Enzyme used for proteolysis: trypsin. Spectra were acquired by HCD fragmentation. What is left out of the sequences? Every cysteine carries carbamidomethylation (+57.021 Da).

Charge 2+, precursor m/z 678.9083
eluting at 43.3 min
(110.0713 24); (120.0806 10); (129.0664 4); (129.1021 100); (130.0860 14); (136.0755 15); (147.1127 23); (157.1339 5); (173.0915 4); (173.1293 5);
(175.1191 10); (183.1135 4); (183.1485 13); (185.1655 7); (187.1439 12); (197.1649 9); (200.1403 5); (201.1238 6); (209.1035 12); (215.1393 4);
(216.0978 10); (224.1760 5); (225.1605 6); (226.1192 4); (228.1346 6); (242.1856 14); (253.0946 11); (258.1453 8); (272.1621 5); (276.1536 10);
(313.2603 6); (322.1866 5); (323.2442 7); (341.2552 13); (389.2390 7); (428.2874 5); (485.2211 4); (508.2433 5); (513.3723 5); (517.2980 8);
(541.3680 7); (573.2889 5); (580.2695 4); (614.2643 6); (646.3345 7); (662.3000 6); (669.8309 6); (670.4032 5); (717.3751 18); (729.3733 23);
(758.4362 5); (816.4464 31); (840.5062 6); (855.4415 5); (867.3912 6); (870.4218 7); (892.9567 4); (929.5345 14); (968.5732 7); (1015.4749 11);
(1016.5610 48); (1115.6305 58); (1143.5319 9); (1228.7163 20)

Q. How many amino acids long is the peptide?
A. A total of 12 residues.

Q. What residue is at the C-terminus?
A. Lysine (K).

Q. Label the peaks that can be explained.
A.
  147.1127 y1
  276.1536 y2
  389.2390 y3
  517.2980 y4
  646.3345 y5
  717.3751 y6
  816.4464 y7
  929.5345 y8
  1016.5610 y9
  1115.6305 y10
  1228.7163 y11
  242.1856 b2
  341.2552 b3
  428.2874 b4
  541.3680 b5
  840.5062 b8
  968.5732 b9
  129.1021 y1-H2O
  130.0860 y1-NH3
  258.1453 y2-H2O
  224.1760 b2-H2O
  225.1605 b2-NH3
  323.2442 b3-H2O
  313.2603 a3
  513.3723 a5
  670.4032 prec-NH3++
  173.1293 SI-CO internal
  183.1135 SI-H2O internal
  201.1238 SI internal

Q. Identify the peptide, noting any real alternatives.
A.
  KLVSIVAEQLEK (0.99)

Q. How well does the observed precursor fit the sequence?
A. The error is -0.3 ppm, given a calculated m/z of 678.9085.

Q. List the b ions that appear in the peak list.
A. b2, b3, b4, b5, b8 and b9.